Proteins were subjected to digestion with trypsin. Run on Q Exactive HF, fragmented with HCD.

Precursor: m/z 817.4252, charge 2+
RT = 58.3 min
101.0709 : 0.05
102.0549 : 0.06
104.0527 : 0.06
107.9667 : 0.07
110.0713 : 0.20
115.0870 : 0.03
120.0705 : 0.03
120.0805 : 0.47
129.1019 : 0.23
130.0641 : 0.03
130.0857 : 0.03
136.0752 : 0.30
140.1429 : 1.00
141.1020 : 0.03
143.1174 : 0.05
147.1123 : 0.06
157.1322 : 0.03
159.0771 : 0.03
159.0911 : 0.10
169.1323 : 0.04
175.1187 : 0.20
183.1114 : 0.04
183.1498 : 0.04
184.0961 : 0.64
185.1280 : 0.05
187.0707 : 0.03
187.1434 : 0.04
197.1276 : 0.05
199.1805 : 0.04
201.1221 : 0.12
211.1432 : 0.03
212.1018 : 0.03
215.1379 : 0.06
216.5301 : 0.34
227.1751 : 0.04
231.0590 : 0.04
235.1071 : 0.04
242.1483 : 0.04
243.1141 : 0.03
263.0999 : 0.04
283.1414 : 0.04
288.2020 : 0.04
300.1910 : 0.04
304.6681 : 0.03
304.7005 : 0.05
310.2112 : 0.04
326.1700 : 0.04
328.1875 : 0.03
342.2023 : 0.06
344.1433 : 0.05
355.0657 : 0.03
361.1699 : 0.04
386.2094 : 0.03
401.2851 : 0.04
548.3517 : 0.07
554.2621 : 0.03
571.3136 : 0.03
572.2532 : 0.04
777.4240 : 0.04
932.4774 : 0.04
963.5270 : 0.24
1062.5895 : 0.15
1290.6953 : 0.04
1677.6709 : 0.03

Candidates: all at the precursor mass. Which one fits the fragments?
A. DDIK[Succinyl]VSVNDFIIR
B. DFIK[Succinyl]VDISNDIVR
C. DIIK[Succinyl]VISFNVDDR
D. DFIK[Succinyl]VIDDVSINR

The answer is DDIK[Succinyl]VSVNDFIIR, option A. Matching the b and y ions to the spectrum gives 11 for A, 2 for B, 2 for C and 2 for D.

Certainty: 0.99
Fragment matches:
120.08 imm. F
175.12 y1
231.06 b2
288.20 y2
344.14 b3
401.29 y3
548.35 y4
572.25 b4
777.42 y6
963.53 y8
1062.59 y9
1290.70 y10